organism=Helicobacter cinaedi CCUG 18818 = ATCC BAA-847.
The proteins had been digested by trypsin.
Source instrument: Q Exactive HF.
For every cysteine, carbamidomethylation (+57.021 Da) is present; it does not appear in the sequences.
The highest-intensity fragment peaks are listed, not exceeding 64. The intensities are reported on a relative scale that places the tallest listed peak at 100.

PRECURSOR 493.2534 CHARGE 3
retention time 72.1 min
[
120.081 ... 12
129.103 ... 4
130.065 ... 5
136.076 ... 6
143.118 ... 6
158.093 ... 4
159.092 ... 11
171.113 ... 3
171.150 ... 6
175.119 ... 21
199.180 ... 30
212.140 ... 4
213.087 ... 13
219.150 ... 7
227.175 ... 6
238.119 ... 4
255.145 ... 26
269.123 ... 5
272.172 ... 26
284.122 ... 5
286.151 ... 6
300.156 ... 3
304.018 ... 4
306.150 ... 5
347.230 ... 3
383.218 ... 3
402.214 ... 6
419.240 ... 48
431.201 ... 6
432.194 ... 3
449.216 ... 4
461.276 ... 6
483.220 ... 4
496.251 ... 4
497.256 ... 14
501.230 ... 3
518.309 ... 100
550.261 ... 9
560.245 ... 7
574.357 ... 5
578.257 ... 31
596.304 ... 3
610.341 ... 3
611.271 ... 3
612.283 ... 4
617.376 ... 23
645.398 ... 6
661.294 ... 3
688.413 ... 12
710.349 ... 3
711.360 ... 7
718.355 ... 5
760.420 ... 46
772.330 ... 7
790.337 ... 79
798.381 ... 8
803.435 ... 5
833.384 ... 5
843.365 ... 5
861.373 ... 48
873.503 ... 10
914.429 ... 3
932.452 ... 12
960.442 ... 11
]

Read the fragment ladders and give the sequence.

For the precursor at m/z 493.2534 in charge state 3+, the neutral mass is 1476.738 Da.

y series from the C-terminal end, starting value H2O + H+ (19.018):
y1 175.119: +156.101 = R
y2 272.172: +97.053 = P
y3 419.240: +147.068 = F
y4 518.309: +99.069 = V
y5 617.376: +99.067 = V
y6 688.413: +71.037 = A
y7 803.435: +115.022 = D
Last y -> MH+ (whole peptide): 674.31 = a gap, left open

Beginning at a proton (1.007), read the b ions from the N-terminus:
b2 286.151: +285.144 = possibly E + R, or V + W (order not shown)
b3 449.216: +163.065 = Y
b4 578.257: +129.041 = E
b6 790.337: +212.080 = possibly D + P (order not shown)
b7 861.373: +71.036 = A
b8 960.442: +99.069 = V

Given the precursor mass, the b ion at 578.257 and the y ion at 803.435 break bonds that are 97.06 apart: P

Reading, N- to C-terminus: [285.144]YEPDAVVFPR (unresolved stretches are given as masses).

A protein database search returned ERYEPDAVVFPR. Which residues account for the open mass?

- ER: calculated 285.144, observed 285.144
Calculated mass 1476.736 Da; observed 1476.738 Da.

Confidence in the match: 0.99
Fragment ions:
- 175.119: y(1)
- 272.172: y(2)
- 419.240: y(3)
- 518.309: y(4)
- 617.376: y(5)
- 688.413: y(6)
- 803.435: y(7)
- 286.151: b(2)
- 449.216: b(3)
- 578.257: b(4)
- 790.337: b(6)
- 861.373: b(7)
- 960.442: b(8)
- 158.093: y(1)-NH3
- 255.145: y(2)-NH3
- 402.214: y(3)-NH3
- 269.123: b(2)-NH3
- 431.201: b(3)-H2O
- 560.245: b(4)-H2O
- 772.330: b(6)-H2O
- 843.365: b(7)-H2O
- 550.261: a(4)
- 833.384: a(7)
- 932.452: a(8)
- 143.118: AV-CO internal
- 171.113: AV internal
- 213.087: PD internal
- 284.122: PDA internal
- 120.081: immonium F
- 136.076: immonium Y